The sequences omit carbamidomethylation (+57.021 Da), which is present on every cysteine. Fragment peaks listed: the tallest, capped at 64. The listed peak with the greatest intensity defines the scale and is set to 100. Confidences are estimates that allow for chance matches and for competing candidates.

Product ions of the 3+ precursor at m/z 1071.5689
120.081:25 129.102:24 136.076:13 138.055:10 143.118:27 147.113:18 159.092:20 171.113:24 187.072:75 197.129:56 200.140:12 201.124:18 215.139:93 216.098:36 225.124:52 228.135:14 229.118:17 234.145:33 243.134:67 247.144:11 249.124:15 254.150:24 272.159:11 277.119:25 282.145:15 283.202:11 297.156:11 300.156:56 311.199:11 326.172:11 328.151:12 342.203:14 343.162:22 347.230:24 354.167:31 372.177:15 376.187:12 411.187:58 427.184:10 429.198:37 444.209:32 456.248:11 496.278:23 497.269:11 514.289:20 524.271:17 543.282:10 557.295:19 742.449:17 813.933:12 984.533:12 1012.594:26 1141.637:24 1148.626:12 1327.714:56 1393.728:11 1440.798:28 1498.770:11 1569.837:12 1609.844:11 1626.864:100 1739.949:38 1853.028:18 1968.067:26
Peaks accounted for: y1 at 147.113; y2 at 234.145; y3 at 347.230; y7 at 742.449; y9 at 1012.594; y10 at 1141.637; y11 at 1327.714; y12 at 1440.798; y13 at 1569.837; y14 at 1626.864; y14^2 at 813.933; y15 at 1739.949; y16 at 1853.028; y17 at 1968.067; y17^2 at 984.533; y20^2 at 1148.626; b2 at 243.134; b3 at 372.177; b4 at 429.198; y1-H2O at 129.102; y14-NH3 at 1609.844; b2-H2O at 225.124; b3-H2O at 354.167; b4-H2O at 411.187; b5-H2O at 524.271; a2 at 215.139; internal GI-CO at 143.118; internal GI at 171.113; internal EG at 187.072; internal NI-CO at 200.140; internal VT at 201.124; internal TN at 216.098; internal NI at 228.135; internal ID at 229.118; internal FV at 247.144; internal EF-CO at 249.124; internal EF at 277.119; internal LEG-H2O at 282.145; internal PQA at 297.156; internal LEG at 300.156; internal IDL at 342.203; internal NID at 343.162; internal EFV at 376.187; internal TNID at 444.209; internal NIDL at 456.248; Imm-F at 120.081; Imm-W at 159.092
Best match: ELEGIEFVTNIDLIGEIWENRPQAVLSK - almost certain
Mods: none | Formula: C145H230N36O46 | Monoisotopic mass: 3211.6765 Da | Precursor mass error: +2.6 ppm | Bonds covered: 17 of 27 | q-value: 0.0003 | Protein match: Peptidase, M24 family protein (TDE_1482, Q73MM6) | Residues: 128-155 | Species: Treponema denticola | Precursor neutral mass: 3211.685 Da | Order not shown by the fragments: E1-L2, I5-V8, T9-I11, N20-R21, P22-V25

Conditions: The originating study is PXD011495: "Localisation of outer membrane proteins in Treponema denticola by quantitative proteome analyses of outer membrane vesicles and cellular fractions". Species: Treponema denticola ATCC 35405. The sample: strain: ATCC 35405. The protease here was trypsin. Tandem mass spectra were obtained on Q Exactive by means of HCD fragmentation.